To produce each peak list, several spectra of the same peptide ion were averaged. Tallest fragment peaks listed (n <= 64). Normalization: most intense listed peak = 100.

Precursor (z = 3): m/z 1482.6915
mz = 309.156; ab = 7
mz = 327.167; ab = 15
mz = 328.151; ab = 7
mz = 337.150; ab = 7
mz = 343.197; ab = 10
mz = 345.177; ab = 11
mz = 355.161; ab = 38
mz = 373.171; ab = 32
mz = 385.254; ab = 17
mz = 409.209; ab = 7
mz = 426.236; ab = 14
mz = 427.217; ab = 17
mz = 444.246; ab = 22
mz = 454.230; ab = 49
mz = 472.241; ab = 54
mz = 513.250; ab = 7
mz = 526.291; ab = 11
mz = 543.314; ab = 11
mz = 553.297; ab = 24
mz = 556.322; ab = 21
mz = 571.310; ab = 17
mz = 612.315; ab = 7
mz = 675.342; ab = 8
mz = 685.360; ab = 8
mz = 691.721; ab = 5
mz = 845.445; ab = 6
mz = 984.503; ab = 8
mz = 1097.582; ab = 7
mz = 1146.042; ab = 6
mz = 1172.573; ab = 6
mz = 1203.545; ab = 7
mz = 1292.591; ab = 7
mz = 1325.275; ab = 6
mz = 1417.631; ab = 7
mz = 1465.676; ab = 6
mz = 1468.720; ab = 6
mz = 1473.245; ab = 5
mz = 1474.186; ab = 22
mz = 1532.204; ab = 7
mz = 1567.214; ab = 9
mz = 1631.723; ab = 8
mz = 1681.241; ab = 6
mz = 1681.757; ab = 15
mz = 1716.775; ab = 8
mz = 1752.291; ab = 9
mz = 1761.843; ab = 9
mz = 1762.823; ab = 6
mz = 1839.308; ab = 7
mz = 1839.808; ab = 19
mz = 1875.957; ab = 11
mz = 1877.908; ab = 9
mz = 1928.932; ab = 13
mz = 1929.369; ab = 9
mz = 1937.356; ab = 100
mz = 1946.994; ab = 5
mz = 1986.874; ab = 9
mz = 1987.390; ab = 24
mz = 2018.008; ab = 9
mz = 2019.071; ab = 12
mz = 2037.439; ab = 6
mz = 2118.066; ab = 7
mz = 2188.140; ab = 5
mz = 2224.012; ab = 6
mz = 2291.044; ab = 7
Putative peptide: EGSVVVP[Oxidation]VC[Carbamidomethyl]AAVEADIAELDDEERDEFMQELGLEEPGLNR
Reliability: 90%
PTMs: oxidation on P7 and carbamidomethylation on C9 | Share of listed intensity explained: 65% | Bonds covered: 17 of 39 | Protein: Ribosome-binding ATPase YchF (ychF, P0ABU2) | Location: 229-268 | Order not shown by the fragments: E1-V4, P7-C9, A14-D15, A17-D20, E22-D25, E26-E30, G32-E34, P36-R40
Interpreted peaks: 343.197 is GSVV internal | 345.177 is a_4 | 355.161 is b_4-H2O | 373.171 is b_4 | 444.246 is a_5 | 454.230 is b_5-H2O | 472.241 is b_5 | 543.314 is a_6 | 553.297 is b_6-H2O | 556.322 is y_5 | 571.310 is b_6 | 685.360 is y_6 | 984.503 is y_9 | 1097.582 is y_10 | 1146.042 is y_19++ | 1203.545 is y_20++ | 1417.631 is y_24++ | 1465.676 is y_25-NH3++ | 1468.720 is y_13-NH3 | 1474.186 is y_25++ | 1567.214 is y_27++ | 1631.723 is y_28++ | 1681.241 is y_29++ | 1681.757 is y_29++ isotope | 1716.775 is y_30++ | 1752.291 is y_31++ | 1761.843 is y_15 | 1762.823 is y_15 isotope | 1929.369 is y_34-H2O++ | 1937.356 is b_35-NH3++ | 2037.439 is y_36++ | 2291.044 is y_19

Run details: Sample organism: Escherichia coli. MS2 fragmentation method: HCD.